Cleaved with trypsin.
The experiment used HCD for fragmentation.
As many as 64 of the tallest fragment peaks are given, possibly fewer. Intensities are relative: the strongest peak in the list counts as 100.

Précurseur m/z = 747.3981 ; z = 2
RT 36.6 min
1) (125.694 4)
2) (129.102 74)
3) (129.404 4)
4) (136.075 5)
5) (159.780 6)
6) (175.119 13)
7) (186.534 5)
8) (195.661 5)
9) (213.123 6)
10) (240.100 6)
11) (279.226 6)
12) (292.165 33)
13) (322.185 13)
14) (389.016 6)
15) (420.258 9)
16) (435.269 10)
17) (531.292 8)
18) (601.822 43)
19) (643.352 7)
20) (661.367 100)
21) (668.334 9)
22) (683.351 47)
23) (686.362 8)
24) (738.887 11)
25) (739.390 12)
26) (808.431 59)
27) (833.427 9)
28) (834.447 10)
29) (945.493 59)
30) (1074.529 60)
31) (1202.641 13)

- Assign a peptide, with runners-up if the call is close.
  KYKEHFPEIFR
Probability: 99%

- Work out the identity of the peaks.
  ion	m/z
y1	175.119
y2	322.185
y3	435.269
y5	661.367
y6	808.431
y7	945.493
y8	1074.529
y9	1202.641
y9^2+	601.822
y10^2+	683.351
b2	292.165
b3	420.258
b5	686.362
b6	833.427
y5-H2O	643.352
b4-H2O	531.292
precursor-NH3^2+	738.887
immonium Y	136.075
precursor-NH3^2+ isotope	739.390

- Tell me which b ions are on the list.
  b2, b3, b5 and b6.

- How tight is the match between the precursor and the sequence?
  Error in ppm: -0.7 (calculated m/z 747.3986).

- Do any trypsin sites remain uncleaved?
  2, on the C-terminal side of K1 and K3.

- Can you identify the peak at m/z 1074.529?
  Peak at m/z 1074.529, assigned y8: the last 8 residues (EHFPEIFR), charge 1+.